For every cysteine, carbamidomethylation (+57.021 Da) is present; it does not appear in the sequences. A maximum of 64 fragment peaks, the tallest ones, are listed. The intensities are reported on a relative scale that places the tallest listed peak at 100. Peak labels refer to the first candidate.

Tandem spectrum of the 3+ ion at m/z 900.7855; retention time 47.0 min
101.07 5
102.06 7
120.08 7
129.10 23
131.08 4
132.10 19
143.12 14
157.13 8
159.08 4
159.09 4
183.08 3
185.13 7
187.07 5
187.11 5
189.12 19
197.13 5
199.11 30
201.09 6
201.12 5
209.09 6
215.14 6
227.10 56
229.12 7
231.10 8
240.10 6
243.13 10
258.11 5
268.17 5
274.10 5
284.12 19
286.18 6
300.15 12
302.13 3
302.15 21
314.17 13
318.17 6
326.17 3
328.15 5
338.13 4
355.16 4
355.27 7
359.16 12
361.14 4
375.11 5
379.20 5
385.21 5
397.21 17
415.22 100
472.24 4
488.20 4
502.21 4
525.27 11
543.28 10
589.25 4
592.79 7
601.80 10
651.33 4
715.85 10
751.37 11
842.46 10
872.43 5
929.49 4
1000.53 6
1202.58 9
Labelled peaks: [(101.07, "immonium Q"), (102.06, "immonium E"), (131.08, "internal-SA-CO"), (132.10, "y1"), (157.13, "internal-AL-CO"), (159.08, "internal-SA"), (183.08, "internal-EA-H2O"), (185.13, "internal-AL"), (187.07, "internal-EG"), (189.12, "y2"), (197.13, "internal-LT-H2O"), (199.11, "internal-PE-CO"), (201.09, "internal-EA"), (201.12, "internal-IS"), (209.09, "internal-PE-H2O"), (215.14, "internal-LT"), (227.10, "internal-PE"), (229.12, "internal-DI"), (231.10, "internal-TE"), (240.10, "internal-EQ-H2O"), (243.13, "internal-LE"), (258.11, "internal-EQ"), (268.17, "internal-ALT-H2O"), (274.10, "internal-ASD"), (284.12, "internal-PEG"), (286.18, "internal-ALT"), (300.15, "y3-H2O"), (302.13, "internal-SDV"), (314.17, "internal-EAL"), (318.17, "y3"), (355.16, "internal-EQP"), (355.27, "b3"), (359.16, "internal-TEQ"), (361.14, "internal-SASD"), (375.11, "internal-GSDD"), (385.21, "internal-ALEA"), (397.21, "y4-H2O"), (415.22, "y4"), (472.24, "internal-LTEQ"), (525.27, "y5-H2O"), (543.28, "y5"), (592.79, "b12-H2O^2"), (601.80, "b12^2"), (651.33, "b13^2"), (715.85, "b14^2"), (751.37, "b15^2"), (842.46, "b8"), (872.43, "b17^2"), (929.49, "b9"), (1000.53, "b10"), (1202.58, "b12")]
Matches:
* KLIGSDDISASDVEALEALTEQPEGL (confidence 99%)
Modified residues: none
Calculated monoisotopic mass: 2699.3389 Da
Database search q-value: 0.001
Stretches of unproven order: K1-I3, G4-I8, S11-D12, L16-E17, A18-E21

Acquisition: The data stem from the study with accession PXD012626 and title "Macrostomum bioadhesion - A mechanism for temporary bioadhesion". Sampled organism(s): Macrostomum lignano. Sample details: strain: DV1; material: adhesive footprints. Digest: chymotrypsin. Acquired on Q Exactive with HCD.